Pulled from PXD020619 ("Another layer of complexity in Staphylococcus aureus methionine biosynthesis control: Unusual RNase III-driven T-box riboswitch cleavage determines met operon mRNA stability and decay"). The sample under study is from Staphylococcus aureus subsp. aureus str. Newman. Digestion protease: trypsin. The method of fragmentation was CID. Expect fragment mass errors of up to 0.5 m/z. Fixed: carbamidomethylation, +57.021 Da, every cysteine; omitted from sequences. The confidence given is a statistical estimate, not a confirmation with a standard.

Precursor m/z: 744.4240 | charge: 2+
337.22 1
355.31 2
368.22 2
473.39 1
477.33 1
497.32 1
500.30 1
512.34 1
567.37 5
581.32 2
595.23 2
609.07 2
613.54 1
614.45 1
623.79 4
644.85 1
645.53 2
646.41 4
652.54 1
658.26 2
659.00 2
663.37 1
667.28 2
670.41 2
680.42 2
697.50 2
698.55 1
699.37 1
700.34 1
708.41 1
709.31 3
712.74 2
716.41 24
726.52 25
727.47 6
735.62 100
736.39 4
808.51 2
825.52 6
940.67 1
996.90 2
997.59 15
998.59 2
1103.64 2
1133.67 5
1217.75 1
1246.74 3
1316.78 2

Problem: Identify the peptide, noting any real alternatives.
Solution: QLIK(+8)GDQSLENVK(+8)
Probability correct: 99%

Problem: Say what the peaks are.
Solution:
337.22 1 unknown
355.31 2 unknown
368.22 2 unknown
473.39 1 unknown
477.33 1 unknown
497.32 1 y4
500.30 1 unknown
512.34 1 unknown
567.37 5 y10 2+
581.32 2 unknown
595.23 2 unknown
609.07 2 unknown
613.54 1 unknown
614.45 1 unknown
623.79 4 y11 2+
644.85 1 unknown
645.53 2 unknown
646.41 4 b6-NH3
652.54 1 unknown
658.26 2 unknown
659.00 2 unknown
663.37 1 unknown
667.28 2 unknown
670.41 2 unknown
680.42 2 unknown
697.50 2 y6
698.55 1 y6 M+1
699.37 1 unknown
700.34 1 unknown
708.41 1 unknown
709.31 3 unknown
712.74 2 unknown
716.41 24 unknown
726.52 25 unknown
727.47 6 unknown
735.62 100 precursor-H2O 2+
736.39 4 unknown
808.51 2 unknown
825.52 6 y7
940.67 1 unknown
996.90 2 unknown
997.59 15 y9
998.59 2 y9 M+1
1103.64 2 b10-NH3
1133.67 5 y10
1217.75 1 unknown
1246.74 3 y11
1316.78 2 unknown

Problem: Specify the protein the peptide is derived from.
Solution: Uncharacterized protein (NWMN_0585, A0A0H3KET4), residues 38 to 50.

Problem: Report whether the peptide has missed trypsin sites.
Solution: None were missed.

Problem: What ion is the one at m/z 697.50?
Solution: For m/z 697.50, the assignment is y6: the last 6 residues (SLENVK), charge 1+.

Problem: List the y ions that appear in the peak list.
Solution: y4, y6, y7, y9, y10 and y11.